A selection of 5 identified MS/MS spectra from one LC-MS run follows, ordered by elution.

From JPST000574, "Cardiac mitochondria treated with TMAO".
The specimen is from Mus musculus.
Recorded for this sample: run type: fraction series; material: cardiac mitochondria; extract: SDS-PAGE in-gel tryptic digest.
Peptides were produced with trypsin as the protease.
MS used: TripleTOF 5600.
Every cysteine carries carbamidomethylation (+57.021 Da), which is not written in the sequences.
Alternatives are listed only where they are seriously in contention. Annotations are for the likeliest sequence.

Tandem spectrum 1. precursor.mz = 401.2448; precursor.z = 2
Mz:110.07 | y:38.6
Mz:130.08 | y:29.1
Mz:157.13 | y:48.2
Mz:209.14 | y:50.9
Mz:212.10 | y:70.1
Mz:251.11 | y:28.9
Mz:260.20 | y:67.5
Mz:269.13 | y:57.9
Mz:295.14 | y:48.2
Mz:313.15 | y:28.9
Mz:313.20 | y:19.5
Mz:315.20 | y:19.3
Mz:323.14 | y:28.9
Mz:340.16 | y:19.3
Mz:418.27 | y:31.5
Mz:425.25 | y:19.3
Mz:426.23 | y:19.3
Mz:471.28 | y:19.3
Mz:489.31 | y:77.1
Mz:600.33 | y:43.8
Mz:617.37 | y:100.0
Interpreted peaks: 260.20 y2, 418.27 y4, 489.31 y5, 617.37 y6, 600.33 y6-NH3, 157.13 a2
Potential peptides:
1. ALQASALK (high)
Theoretical neutral mass: 800.4756 Da
Bonds covered: 4 of 7
Residues whose order the peaks leave open: A1-L2, S5-A6, L7-K8

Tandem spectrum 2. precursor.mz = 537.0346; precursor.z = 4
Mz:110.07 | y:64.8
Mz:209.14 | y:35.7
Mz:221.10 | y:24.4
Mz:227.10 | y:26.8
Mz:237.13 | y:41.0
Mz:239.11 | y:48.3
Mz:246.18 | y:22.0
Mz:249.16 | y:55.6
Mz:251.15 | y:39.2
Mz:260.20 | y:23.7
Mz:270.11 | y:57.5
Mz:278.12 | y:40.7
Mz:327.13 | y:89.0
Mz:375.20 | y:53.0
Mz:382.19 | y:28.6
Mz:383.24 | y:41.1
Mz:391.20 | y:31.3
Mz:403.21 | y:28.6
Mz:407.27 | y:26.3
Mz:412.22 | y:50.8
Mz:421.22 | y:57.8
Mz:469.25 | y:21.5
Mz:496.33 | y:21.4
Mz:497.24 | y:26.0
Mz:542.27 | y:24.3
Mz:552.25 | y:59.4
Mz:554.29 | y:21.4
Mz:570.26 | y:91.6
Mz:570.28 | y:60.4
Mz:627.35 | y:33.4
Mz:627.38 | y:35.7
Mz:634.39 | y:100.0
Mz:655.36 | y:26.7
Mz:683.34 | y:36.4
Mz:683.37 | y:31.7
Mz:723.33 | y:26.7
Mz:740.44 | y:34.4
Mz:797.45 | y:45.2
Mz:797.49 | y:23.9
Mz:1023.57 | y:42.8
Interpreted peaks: 246.18 y2, 383.24 y3, 496.33 y4, 627.35 y5, 740.44 y6, 1023.57 y9, 239.11 b2, 570.26 b5, 683.37 b6, 221.10 b2-H2O, 421.22 b4-H2O, 552.25 b5-H2O, 542.27 a5, 655.36 a6, 327.13 int(PGDG), 382.19 int(MLH), 497.24 int(PGDGIG), 110.07 Imm-H
Potential peptides:
1. HTVTMIPGDGIGPELMLHVK (high)
Theoretical neutral mass: 2144.1122 Da
Bonds covered: 9 of 19
Residues whose order the peaks leave open: H1-T2, V3-M5, P7-I11, G12-E14, V19-K20

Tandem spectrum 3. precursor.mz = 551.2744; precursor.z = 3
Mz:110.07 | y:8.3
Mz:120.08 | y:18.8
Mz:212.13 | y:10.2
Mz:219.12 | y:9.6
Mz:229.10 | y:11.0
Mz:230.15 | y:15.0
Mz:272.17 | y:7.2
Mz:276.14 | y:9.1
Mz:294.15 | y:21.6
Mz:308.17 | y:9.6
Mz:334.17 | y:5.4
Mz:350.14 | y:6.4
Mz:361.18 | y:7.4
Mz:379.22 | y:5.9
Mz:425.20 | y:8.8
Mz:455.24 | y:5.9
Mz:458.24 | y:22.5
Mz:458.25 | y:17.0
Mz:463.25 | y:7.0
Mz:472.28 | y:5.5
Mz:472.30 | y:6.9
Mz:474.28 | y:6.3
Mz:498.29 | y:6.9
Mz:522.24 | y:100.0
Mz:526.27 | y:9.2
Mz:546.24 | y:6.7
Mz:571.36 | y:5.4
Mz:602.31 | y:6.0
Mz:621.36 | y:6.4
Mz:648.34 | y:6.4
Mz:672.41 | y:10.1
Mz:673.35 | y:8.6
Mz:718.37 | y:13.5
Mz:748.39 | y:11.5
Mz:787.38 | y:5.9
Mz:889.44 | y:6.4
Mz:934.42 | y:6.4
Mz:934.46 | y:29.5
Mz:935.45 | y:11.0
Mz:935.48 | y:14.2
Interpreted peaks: 294.15 y2, 425.20 y3, 522.24 y4, 718.37 y6, 219.12 b2, 276.14 b3, 526.27 b5, 673.35 b6, 934.46 b8, 498.29 a5, 229.10 int(PM), 308.17 int(GLH), 455.24 int(GLHF), 110.07 Imm-H, 120.08 Imm-F
Potential peptides:
1. FAGLHFFNPVPMM(ox)K (high)
2. FAGLHFFNPVPM(ox)MK (very low)
These differ only in where the modification sits.
Theoretical neutral mass: 1650.8051 Da
Bonds covered: 8 of 13
Residues whose order the peaks leave open: F1-A2, L4-H5, F7-N8, P9-V10, M13-K14

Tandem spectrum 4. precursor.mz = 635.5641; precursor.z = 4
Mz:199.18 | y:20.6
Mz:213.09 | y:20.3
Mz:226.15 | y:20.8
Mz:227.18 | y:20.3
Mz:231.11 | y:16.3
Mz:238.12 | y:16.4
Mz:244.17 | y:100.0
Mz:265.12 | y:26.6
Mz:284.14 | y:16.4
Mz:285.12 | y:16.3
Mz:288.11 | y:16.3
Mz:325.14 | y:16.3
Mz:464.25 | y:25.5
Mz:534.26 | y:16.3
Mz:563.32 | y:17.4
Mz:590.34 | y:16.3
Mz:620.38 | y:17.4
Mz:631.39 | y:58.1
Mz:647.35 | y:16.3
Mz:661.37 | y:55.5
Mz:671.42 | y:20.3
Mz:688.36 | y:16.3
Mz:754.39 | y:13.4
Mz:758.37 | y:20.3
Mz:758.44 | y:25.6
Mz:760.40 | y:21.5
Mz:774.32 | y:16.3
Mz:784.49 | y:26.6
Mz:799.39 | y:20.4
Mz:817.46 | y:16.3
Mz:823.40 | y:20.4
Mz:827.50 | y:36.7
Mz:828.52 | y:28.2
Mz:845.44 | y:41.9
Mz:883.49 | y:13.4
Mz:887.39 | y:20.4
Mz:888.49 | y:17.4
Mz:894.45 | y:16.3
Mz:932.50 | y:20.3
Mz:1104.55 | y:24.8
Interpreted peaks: 464.25 y4, 563.32 y5, 1104.55 y11, 227.18 b2, 647.35 b6, 817.46 b8, 888.49 b9, 199.18 a2
Potential peptides:
1. LISGEFIGALAM(ox)SEPNAGSDVVSMK (high)
Theoretical neutral mass: 2538.2346 Da
Bonds covered: 7 of 24
Residues whose order the peaks leave open: S3-F6, I7-G8, L10-E14, P15-D20, V22-K25

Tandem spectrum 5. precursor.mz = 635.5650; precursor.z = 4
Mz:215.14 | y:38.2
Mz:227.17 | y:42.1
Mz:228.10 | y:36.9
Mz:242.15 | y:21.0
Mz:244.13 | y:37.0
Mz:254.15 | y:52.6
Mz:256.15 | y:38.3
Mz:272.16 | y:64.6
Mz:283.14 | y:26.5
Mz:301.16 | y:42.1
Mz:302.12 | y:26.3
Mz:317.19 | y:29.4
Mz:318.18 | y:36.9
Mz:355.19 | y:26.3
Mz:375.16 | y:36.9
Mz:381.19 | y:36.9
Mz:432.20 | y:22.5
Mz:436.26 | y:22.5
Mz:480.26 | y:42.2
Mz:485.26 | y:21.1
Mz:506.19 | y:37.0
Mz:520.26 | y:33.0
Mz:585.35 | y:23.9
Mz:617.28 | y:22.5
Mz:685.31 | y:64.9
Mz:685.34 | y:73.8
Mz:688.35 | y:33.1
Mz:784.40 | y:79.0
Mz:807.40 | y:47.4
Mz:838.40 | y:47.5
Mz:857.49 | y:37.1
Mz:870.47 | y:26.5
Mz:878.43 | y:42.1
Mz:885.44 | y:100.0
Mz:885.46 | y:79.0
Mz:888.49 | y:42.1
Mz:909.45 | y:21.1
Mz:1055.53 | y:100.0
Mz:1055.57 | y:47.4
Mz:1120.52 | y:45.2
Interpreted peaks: 381.19 y3, 480.26 y4, 838.40 y8, 909.45 y9, 1120.52 y11, 227.17 b2, 888.49 b9, 870.47 b9-H2O
Potential peptides:
1. LISGEFIGALAMSEPNAGSDVVSM(ox)K (high)
Theoretical neutral mass: 2538.2346 Da
Bonds covered: 7 of 24
Residues whose order the peaks leave open: S3-A9, L10-E14, P15-N16, G18-V21, S23-K25